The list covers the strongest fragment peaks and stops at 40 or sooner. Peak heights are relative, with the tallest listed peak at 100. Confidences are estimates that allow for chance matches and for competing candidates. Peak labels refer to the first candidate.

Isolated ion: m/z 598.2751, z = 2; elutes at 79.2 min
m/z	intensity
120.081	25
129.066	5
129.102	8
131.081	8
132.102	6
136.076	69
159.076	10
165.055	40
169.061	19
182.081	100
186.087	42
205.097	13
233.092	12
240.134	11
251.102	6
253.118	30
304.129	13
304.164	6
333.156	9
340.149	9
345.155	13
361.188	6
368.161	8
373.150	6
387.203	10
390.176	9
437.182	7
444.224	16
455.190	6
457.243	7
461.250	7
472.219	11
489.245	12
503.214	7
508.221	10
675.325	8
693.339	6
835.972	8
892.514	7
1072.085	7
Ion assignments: 120.081 is immonium F; 131.081 is int. SA-CO; 136.076 is immonium Y; 159.076 is int. SA; 169.061 is b2-NH3+; 182.081 is y1+; 186.087 is b2+; 205.097 is int. FG; 233.092 is int. YS-H2O; 251.102 is int. YS; 253.118 is y2+; 304.164 is int. FGV; 333.156 is b3+; 340.149 is y3+; 361.188 is int. FGVG; 368.161 is int. GFY; 373.150 is b4-NH3+; 390.176 is b4+; 455.190 is int. GFYS; 461.250 is a5+; 472.219 is b5-NH3+; 489.245 is b5+; 503.214 is y4+; 675.325 is b7-H2O+; 693.339 is b7+
What it could be: {"GQFGVGFYSAY": "confident, 99%"}
Calculated monoisotopic mass: 1194.5346 Da
Precursor error: +0.9 ppm
Matched intensity: 72%
Cleavages seen: 8 of 10
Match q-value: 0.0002
Observed mass: 1194.536 Da

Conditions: Sample origin: Homo sapiens. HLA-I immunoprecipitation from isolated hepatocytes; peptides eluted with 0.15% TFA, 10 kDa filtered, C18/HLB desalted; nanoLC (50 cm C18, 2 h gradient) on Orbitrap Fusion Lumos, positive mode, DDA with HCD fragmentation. These are peptides measured without any protease digest. The mass spectrometer used was Orbitrap Fusion Lumos, with HCD as the fragmentation method.